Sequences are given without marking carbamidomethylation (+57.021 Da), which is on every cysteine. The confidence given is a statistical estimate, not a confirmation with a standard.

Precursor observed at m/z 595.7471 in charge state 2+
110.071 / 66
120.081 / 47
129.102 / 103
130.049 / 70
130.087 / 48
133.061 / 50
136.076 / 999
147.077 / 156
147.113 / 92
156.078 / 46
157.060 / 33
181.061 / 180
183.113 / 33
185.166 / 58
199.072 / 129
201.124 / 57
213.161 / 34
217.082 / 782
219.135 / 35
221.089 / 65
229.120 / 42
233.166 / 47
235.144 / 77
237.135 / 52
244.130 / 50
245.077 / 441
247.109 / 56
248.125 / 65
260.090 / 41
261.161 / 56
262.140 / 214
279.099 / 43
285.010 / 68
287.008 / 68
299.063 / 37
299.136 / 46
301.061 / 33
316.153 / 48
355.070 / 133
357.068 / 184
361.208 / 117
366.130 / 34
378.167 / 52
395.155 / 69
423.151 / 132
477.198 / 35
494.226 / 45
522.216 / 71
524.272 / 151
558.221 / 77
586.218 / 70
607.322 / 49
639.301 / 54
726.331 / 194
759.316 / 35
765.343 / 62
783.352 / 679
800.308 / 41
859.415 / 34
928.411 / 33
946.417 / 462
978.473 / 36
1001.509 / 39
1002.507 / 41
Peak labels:
147.113 y1+ +K
262.140 y2+ +D
361.208 y3+ +V
524.272 y4+ +Y
639.301 y5+ +D
726.331 y6+ +S
783.352 y7+ +G
946.417 y8+ +Y
245.077 b2+ +DE
129.102 y1-H2O+
130.087 y1-NH3+
244.130 y2-H2O+
765.343 y7-H2O+
928.411 y8-H2O+
217.082 a2+
260.090 GSD internal
279.099 DY internal
366.130 SDY internal
378.167 DYV internal
423.151 YGSD internal
136.076 immonium Y
Ranked matches: {"DEYGSDYVDK": "almost certain"}
Elemental formula: C51H71N11O22
Calculated monoisotopic mass: 1189.4775 Da
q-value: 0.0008
Taxon: Danio rerio
Order not shown by the fragments: D1-E2

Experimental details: The sample originates from Danio rerio. The sample: material: gut; genotype: wild type. Proteins were digested with trypsin. Which instrument and fragmentation? Orbitrap Exploris 480 and HCD.